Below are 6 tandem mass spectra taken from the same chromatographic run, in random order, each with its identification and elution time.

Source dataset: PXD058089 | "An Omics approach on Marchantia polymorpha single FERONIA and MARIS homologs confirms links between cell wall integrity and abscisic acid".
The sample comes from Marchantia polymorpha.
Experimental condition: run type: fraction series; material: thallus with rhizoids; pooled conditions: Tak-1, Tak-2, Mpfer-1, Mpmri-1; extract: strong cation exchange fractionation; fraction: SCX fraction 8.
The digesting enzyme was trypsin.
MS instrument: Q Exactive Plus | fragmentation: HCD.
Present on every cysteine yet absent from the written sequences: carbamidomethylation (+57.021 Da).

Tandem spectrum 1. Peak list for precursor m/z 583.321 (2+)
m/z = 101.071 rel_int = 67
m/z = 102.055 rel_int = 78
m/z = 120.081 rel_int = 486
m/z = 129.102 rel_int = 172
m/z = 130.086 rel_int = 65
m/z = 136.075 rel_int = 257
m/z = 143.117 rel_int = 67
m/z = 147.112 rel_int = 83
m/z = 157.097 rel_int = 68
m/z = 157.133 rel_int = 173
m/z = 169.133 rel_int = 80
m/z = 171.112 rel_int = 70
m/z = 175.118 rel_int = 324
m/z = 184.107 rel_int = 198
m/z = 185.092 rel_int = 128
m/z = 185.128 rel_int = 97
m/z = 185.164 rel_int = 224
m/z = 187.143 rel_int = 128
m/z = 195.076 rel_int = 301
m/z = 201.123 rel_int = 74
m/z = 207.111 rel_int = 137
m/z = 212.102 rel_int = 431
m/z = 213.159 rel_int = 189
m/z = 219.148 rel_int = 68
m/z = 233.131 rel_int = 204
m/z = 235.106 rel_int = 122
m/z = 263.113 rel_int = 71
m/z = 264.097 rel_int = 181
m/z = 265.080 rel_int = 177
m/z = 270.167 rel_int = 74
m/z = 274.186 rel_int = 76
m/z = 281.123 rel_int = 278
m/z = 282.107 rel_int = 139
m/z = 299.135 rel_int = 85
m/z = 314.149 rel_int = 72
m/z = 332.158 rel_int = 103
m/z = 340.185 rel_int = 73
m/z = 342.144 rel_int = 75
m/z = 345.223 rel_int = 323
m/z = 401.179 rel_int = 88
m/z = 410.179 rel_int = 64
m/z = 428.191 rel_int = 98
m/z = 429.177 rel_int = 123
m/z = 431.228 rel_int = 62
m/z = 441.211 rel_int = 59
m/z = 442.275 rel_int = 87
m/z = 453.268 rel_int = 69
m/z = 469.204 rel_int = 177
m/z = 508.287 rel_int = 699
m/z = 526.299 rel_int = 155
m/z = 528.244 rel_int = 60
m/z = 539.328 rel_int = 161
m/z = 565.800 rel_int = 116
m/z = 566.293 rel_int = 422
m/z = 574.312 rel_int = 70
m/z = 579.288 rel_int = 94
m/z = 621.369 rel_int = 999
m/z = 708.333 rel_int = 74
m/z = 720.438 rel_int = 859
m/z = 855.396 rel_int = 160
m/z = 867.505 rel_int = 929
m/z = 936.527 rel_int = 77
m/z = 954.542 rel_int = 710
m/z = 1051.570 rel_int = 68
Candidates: {"NPSFVLYAVR": "very strong"}
Peak annotations: imm. F = 120.081, imm. Y = 136.075, AV-CO internal = 143.117, PS-CO internal = 157.097, AV internal = 171.112, y1 = 175.118, a2 = 184.107, PS internal = 185.092, VL-CO internal = 185.164, b2-NH3 = 195.076, SF-CO internal = 207.111, b2 = 212.102, VL internal = 213.159, SF internal = 235.106, y2 = 274.186, b3-H2O = 281.123, b3-NH3 = 282.107, b3 = 299.135, PSF-H2O internal = 314.149, PSF internal = 332.158, y3 = 345.223, b4-H2O = 428.191, b4-NH3 = 429.177, PSFV internal = 431.228, y4 = 508.287, y9++ = 526.299, b5-NH3 = 528.244, precursor-H2O++ = 574.312, y5 = 621.369, y6 = 720.438, y7 = 867.505, y8-H2O = 936.527, y8 = 954.542
RT: 77.9 min

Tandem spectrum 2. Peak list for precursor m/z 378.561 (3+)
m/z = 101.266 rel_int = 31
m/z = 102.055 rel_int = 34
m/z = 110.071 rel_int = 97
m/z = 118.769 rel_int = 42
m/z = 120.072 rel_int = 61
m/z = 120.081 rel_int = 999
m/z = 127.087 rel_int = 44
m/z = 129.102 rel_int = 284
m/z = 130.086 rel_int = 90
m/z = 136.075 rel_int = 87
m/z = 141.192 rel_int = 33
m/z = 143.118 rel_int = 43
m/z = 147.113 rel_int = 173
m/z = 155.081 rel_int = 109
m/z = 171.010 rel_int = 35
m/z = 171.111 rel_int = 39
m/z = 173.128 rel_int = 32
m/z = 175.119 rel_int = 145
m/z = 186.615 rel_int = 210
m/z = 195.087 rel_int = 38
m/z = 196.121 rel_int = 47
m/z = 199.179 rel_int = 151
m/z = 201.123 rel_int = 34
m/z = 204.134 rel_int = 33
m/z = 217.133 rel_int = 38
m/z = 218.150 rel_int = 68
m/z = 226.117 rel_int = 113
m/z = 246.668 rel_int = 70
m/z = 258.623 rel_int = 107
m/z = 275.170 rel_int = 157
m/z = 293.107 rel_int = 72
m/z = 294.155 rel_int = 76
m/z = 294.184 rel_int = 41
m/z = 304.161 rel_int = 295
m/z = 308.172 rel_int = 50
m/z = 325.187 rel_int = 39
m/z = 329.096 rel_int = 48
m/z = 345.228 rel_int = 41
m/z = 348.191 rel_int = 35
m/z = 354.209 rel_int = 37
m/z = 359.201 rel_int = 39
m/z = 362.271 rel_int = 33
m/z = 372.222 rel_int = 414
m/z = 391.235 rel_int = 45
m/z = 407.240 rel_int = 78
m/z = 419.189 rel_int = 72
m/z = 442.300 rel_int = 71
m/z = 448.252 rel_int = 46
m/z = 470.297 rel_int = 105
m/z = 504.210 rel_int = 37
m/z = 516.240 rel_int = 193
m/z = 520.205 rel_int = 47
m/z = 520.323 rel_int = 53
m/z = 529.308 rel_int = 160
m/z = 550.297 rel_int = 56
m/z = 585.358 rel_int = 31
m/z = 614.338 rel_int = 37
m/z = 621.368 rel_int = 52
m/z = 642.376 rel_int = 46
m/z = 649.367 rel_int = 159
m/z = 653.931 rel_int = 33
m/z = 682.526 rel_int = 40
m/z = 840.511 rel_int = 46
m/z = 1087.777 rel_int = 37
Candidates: {"VGHLLELPGAK": "very strong"}
Peak annotations: imm. E = 102.055, imm. H = 110.071, a2 = 129.102, y1-NH3 = 130.086, y1 = 147.113, y4++ = 186.615, y2-NH3 = 201.123, y2 = 218.150, PGA internal = 226.117, y3 = 275.170, b3 = 294.155, GHL internal = 308.172, b6++ = 325.187, y4 = 372.222, b4 = 407.240, b5 = 520.323, a6 = 621.368, b6 = 649.367, y8 = 840.511
RT: 60.1 min

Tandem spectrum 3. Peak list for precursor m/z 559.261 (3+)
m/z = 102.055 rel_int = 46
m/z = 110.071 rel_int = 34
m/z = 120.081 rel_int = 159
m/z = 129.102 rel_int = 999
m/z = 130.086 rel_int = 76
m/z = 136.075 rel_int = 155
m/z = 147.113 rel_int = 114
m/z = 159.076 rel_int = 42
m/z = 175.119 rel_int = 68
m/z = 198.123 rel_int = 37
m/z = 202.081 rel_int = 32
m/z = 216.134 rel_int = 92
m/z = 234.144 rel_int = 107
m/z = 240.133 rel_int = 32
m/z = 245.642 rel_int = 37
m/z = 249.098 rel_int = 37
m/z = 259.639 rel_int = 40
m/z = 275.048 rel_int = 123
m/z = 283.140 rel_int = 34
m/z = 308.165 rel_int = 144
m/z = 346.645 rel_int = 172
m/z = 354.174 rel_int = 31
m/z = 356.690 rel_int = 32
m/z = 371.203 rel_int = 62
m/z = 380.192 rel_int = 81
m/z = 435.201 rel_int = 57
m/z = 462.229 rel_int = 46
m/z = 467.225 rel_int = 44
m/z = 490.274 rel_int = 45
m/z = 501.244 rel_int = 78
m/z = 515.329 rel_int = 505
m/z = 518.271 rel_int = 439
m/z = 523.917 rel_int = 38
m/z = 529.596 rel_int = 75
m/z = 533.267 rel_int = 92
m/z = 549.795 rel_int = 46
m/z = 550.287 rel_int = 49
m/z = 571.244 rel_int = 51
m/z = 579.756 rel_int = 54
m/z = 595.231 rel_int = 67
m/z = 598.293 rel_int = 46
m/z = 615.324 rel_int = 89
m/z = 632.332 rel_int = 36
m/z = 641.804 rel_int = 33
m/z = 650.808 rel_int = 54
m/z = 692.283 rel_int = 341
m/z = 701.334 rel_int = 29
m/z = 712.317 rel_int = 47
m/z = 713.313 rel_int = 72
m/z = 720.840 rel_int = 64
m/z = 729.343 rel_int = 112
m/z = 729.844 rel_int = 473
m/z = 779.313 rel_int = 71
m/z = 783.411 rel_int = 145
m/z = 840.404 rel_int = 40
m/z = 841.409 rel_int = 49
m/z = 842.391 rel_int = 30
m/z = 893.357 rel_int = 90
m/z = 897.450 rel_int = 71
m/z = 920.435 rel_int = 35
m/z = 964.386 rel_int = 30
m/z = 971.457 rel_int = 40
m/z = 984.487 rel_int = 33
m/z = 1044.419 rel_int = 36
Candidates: {"KGNAFPPANSPCCQK": "very strong"}
Peak annotations: imm. F = 120.081, y1-H2O = 129.102, y1-NH3 = 130.086, y1 = 147.113, b5++ = 259.639, b3-NH3 = 283.140, b6++ = 308.165, y5++ = 346.645, b4-NH3 = 354.174, b7++ = 356.690, b4 = 371.203, PPAN internal = 380.192, y3 = 435.201, PPANS internal = 467.225, a5 = 490.274, b5-NH3 = 501.244, b5 = 518.271, y10-NH3++ = 571.244, y10++ = 579.756, y4 = 595.231, b6-NH3 = 598.293, b6 = 615.324, y5 = 692.283, y6 = 779.313, b8 = 783.411, y7 = 893.357, b9 = 897.450, y8 = 964.386, b10 = 984.487, y9-NH3 = 1044.419
RT: 29.7 min

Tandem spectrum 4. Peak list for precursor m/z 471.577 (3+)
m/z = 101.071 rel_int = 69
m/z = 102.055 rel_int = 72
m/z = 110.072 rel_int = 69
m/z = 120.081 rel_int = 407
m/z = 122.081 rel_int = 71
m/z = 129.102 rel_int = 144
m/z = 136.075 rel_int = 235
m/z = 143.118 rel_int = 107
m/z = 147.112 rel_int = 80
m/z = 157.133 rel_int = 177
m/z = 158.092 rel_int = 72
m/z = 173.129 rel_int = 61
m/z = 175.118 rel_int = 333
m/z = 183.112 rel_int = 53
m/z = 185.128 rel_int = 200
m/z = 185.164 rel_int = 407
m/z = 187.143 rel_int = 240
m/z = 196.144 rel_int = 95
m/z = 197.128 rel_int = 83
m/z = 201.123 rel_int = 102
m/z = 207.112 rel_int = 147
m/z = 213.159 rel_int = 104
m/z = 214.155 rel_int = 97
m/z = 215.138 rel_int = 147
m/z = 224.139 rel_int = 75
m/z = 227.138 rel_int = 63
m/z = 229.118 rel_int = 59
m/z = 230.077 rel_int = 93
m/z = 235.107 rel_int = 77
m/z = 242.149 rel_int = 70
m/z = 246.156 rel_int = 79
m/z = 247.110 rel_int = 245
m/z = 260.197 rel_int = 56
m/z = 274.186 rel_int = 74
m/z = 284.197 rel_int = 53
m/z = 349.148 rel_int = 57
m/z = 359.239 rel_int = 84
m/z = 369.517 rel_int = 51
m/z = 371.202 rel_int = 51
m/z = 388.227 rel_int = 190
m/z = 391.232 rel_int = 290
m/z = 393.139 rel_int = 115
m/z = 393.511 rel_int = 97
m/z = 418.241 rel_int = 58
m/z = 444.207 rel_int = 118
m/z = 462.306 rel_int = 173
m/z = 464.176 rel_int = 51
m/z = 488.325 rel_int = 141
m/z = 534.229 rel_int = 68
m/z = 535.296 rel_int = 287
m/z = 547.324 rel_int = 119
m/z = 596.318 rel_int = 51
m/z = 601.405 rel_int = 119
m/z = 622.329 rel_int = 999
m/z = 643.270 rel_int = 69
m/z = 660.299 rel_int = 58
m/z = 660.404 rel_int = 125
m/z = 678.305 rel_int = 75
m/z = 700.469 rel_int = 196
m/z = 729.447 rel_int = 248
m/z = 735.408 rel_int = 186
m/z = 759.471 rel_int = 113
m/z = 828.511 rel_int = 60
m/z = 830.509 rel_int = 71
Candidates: {"TLNDYAISFNVR": "very strong"}
Peak annotations: imm. F = 120.081, imm. Y = 136.075, y1-NH3 = 158.092, IS-CO internal = 173.129, y1 = 175.118, IS-H2O internal = 183.112, a2 = 187.143, b2-H2O = 197.128, IS internal = 201.123, YA-CO internal = 207.112, b2 = 215.138, ND internal = 230.077, YA internal = 235.107, y2 = 274.186, SFN internal = 349.148, y3-NH3 = 371.202, y3 = 388.227, NDY internal = 393.139, b4 = 444.207, NDYA internal = 464.176, y4 = 535.296, y5 = 622.329, b6-H2O = 660.299, b6 = 678.305, y6 = 735.408
Likely co-fragmented peptide: LAVIGVPFK [z=2] - y1 = 147.112, b2 = 185.128, b3 = 284.197, y3 = 391.232, y5 = 547.324, y6 = 660.404, y7 = 759.471, y8 = 830.509
RT: 79.7 min

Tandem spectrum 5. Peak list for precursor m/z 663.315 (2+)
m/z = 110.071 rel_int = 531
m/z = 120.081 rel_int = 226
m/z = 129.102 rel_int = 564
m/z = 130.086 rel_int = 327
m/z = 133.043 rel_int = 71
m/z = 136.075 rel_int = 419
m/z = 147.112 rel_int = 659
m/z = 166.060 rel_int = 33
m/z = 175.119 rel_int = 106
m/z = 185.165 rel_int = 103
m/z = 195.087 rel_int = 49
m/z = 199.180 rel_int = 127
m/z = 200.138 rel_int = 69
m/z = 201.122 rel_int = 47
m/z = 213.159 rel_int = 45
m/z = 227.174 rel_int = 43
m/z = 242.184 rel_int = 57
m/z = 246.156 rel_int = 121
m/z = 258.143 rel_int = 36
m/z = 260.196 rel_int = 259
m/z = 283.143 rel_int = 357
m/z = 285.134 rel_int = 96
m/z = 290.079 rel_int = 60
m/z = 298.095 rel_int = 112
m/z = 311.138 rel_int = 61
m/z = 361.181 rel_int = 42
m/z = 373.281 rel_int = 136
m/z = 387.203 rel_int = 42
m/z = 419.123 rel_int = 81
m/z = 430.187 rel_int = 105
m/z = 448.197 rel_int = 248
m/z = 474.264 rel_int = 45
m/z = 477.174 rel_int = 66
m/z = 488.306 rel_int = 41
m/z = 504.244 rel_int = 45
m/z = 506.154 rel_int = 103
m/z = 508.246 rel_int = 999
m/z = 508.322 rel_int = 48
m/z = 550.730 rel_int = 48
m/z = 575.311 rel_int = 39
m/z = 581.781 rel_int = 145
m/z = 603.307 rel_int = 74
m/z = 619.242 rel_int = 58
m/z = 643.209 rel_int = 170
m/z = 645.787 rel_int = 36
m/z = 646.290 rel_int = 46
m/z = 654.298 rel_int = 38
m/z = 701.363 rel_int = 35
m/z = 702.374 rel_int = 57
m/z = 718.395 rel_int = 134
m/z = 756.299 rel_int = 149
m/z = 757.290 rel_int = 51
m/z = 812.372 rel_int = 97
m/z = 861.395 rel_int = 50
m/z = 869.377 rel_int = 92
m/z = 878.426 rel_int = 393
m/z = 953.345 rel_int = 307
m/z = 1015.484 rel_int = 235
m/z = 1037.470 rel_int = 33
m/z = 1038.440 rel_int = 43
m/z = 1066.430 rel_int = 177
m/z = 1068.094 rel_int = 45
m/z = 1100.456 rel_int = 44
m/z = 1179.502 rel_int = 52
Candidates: {"YFHCTEDILK": "very strong"}
Peak annotations: imm. H = 110.071, imm. F = 120.081, y1-H2O = 129.102, y1-NH3 = 130.086, imm. C(cam) = 133.043, imm. Y = 136.075, y1 = 147.112, IL-CO internal = 199.180, IL internal = 227.174, y2-H2O = 242.184, y2 = 260.196, a2 = 283.143, FH internal = 285.134, HC internal = 298.095, b2 = 311.138, y3 = 373.281, b3-H2O = 430.187, b3 = 448.197, b7++ = 477.174, y4 = 488.306, CTED internal = 506.154, y8++ = 508.246, y9++ = 581.781, y6-NH3 = 701.363, y6 = 718.395, y7-NH3 = 861.395, y7 = 878.426, b7 = 953.345, y8 = 1015.484, b8 = 1066.430, b9 = 1179.502
RT: 54.7 min

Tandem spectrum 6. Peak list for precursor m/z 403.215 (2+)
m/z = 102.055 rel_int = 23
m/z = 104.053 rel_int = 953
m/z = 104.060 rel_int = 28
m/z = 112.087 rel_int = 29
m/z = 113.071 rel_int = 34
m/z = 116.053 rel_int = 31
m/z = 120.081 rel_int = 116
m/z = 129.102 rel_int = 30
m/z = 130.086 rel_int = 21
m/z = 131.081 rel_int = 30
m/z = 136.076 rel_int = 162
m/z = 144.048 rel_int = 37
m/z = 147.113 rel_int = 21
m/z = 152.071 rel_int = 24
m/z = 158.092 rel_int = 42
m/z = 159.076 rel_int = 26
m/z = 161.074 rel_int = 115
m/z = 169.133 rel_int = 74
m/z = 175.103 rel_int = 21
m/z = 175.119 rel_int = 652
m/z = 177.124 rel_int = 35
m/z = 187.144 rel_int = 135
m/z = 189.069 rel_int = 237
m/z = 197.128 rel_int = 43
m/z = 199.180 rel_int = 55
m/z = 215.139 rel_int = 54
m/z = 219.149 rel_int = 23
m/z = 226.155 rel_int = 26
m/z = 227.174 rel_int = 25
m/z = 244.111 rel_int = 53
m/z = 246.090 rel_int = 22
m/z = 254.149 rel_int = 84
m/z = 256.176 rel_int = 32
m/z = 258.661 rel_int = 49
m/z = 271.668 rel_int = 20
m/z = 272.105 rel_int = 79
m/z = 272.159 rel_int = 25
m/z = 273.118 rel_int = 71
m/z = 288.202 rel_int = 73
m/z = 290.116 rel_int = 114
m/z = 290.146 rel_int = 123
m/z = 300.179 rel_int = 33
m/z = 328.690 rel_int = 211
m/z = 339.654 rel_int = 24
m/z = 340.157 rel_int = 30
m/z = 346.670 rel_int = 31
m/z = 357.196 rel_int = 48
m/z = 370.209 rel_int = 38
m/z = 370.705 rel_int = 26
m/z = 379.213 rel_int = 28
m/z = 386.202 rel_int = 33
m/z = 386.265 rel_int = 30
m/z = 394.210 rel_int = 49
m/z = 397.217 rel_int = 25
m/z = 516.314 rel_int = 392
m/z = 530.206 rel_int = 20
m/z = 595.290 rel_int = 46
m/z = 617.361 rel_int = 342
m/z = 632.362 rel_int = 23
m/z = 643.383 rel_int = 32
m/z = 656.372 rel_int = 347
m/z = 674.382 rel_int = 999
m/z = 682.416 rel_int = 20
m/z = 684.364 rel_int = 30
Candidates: {"MGTLIDR": "very strong"}
Peak annotations: imm. M = 104.053, imm. R-NH3 = 112.087, GT-CO internal = 131.081, y1-NH3 = 158.092, GT internal = 159.076, a2 = 161.074, y1 = 175.119, TL-CO internal = 187.144, b2 = 189.069, TL-H2O internal = 197.128, LI-CO internal = 199.180, TL internal = 215.139, LI internal = 227.174, GTL-H2O internal = 254.149, y4++ = 258.661, b3-H2O = 272.105, GTL internal = 272.159, y2-NH3 = 273.118, b3 = 290.116, y2 = 290.146, y5-H2O++ = 300.179, y6-H2O++ = 328.690, y3-NH3 = 386.202, precursor-H2O++ = 394.210, y4 = 516.314, y5 = 617.361, y6-H2O = 656.372, y6 = 674.382
RT: 38.0 min